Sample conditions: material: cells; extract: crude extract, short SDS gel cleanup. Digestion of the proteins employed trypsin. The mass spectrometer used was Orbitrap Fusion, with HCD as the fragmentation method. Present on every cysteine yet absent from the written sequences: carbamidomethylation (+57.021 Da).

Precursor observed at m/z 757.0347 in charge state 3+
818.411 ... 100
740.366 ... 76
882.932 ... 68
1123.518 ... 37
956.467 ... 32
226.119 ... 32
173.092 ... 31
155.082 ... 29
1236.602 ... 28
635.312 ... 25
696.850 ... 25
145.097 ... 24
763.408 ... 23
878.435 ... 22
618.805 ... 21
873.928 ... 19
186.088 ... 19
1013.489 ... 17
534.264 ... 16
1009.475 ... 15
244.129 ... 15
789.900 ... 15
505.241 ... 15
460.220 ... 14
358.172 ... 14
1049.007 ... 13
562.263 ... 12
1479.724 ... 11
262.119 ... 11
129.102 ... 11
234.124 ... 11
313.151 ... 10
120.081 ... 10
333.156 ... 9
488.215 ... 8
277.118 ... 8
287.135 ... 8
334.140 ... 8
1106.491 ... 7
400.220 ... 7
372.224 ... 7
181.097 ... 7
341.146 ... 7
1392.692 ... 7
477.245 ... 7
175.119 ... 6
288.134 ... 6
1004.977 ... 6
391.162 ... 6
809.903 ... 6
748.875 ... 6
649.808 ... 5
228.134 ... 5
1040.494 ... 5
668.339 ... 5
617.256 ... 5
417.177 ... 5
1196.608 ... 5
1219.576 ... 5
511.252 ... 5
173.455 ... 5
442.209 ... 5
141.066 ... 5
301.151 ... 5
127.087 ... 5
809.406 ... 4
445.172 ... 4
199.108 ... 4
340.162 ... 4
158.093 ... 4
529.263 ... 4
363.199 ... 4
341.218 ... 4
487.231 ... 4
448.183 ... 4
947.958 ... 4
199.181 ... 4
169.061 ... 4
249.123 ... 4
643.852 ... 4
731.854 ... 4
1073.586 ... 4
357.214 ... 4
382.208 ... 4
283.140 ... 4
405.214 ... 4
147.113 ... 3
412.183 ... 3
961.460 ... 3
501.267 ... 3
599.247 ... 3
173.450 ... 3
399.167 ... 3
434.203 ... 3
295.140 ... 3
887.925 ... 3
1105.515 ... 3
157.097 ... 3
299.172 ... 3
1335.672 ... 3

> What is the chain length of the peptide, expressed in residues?
Residue count: 22.

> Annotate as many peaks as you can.
175.119 → y1
363.199 → y3
477.245 → y4
534.264 → y5
635.312 → y6
763.408 → y7
382.208 → y7++
878.435 → y8
1009.475 → y9
1123.518 → y10
562.263 → y10++
1236.602 → y11
618.805 → y11++
1335.672 → y12
668.339 → y12++
1392.692 → y13
696.850 → y13++
1479.724 → y14
740.366 → y14++
789.900 → y15++
818.411 → y16++
882.932 → y17++
956.467 → y18++
1013.489 → y19++
1049.007 → y20++
173.092 → b2
244.129 → b3
358.172 → b4
505.241 → b5
158.093 → y1-NH3
460.220 → y4-NH3
1105.515 → y10-H2O
1106.491 → y10-NH3
1219.576 → y11-NH3
731.854 → y14-NH3++
809.406 → y16-H2O++
809.903 → y16-NH3++
873.928 → y17-H2O++
947.958 → y18-NH3++
1004.977 → y19-NH3++
1040.494 → y20-NH3++
155.082 → b2-H2O
226.119 → b3-H2O
340.162 → b4-H2O
341.146 → b4-NH3
487.231 → b5-H2O
488.215 → b5-NH3
617.256 → b6-NH3
887.925 → b18-H2O++
145.097 → a2
129.102 → int(GV-CO)
157.097 → int(GV)
186.088 → int(AN)
228.134 → int(IN)
234.124 → int(NF-CO)
249.123 → int(FE-CO)
262.119 → int(NF)
277.118 → int(FE)
287.135 → int(TAN)
301.151 → int(GVSG)
333.156 → int(ANF)
334.140 → int(FEG)
357.214 → int(SGVI)
391.162 → int(NFE)
434.203 → int(TANF)
448.183 → int(NFEG)
120.081 → Imm-F

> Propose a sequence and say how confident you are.
ATANFEGVSGVINMDKTGNSTR
Probability correct: 99%

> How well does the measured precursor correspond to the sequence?
Theory gives m/z 757.0341; the error is then +0.8 ppm.

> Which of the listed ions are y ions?
y1, y3, y4, y5, y6, y7, y8, y9, y10, y11, y12, y13, y14, y15, y16, y17, y18, y19 and y20.

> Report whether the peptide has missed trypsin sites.
1 missed: after K16.

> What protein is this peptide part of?
Amino acid ABC transporter, amino acid-binding protein LivJ/LivK-like (SMUL_0639, A0AA86AKH8, Sulfurospirillum multivorans), residues 331 to 352.